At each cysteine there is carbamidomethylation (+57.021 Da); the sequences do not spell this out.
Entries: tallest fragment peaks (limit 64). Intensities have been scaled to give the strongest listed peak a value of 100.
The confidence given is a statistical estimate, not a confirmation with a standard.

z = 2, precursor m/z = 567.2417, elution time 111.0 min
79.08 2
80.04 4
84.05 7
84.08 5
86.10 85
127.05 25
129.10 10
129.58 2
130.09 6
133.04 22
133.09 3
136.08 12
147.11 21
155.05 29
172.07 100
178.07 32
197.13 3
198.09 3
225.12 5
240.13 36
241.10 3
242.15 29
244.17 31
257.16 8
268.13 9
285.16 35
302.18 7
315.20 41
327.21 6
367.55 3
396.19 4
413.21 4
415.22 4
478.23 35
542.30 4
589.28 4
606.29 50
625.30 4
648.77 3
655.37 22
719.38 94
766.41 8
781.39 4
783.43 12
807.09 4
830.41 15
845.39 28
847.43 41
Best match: CQGYM[Oxidation]YPAK (0.90)
Mods: oxidation on M5 | Precursor mass error: +0.6 ppm | Explained intensity: 17% | Backbone bonds with an ion: 4 of 8 | Protein match: Aliphatic amidase (amiE, O25067) | Protein positions: 188-196 | Species: Helicobacter pylori | Order taken from the database: C1-Q2, G3-Y4, M5-Y6, P7-A8
Marked peaks: 84.05 is immonium Q-17 | 84.08 is immonium K-17 | 129.10 is y1-18 | 130.09 is y1-17 | 133.04 is a1 | 136.08 is immonium Y | 147.11 is y1 | 315.20 is y3 | 625.30 is y5 | 781.39 is y7-64 | 845.39 is y7

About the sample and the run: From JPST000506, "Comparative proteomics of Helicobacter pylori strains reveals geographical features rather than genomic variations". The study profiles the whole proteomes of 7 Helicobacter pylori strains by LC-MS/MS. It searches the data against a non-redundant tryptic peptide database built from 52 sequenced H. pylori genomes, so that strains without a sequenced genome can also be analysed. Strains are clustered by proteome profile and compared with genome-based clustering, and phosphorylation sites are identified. Sample conditions: organism: Helicobacter pylori. Proteins were proteolysed with trypsin.